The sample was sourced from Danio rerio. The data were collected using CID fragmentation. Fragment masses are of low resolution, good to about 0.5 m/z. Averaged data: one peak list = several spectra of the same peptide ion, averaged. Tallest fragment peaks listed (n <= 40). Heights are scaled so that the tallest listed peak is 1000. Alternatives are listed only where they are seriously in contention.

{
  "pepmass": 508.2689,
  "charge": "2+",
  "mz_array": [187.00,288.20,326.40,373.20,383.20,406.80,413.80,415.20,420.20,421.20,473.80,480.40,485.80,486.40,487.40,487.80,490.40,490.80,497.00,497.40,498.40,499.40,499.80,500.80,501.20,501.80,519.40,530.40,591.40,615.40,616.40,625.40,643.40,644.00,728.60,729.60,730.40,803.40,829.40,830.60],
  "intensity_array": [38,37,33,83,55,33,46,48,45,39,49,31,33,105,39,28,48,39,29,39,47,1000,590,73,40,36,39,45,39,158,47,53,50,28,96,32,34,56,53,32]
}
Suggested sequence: DATLEIPEK [very high, 99%]
Monoisotopic mass: 1014.5233 Da
Bond coverage: 5 of 8
Order taken from the database: D1-A2, P7-K9
Peaks accounted for: 499.40 [precursor-H2O++], 615.40 [y5], 486.40 [y4], 728.60 [y6], 373.20 [y3], 383.20 [b4-H2O], 829.40 [y7], 625.40 [b6-H2O], 643.40 [b6], 616.40 [y5 13C], 530.40 [b5], 487.40 [y4 13C], 187.00 [b2], 288.20 [b3], 729.60 [y6 13C], 830.60 [y7 13C]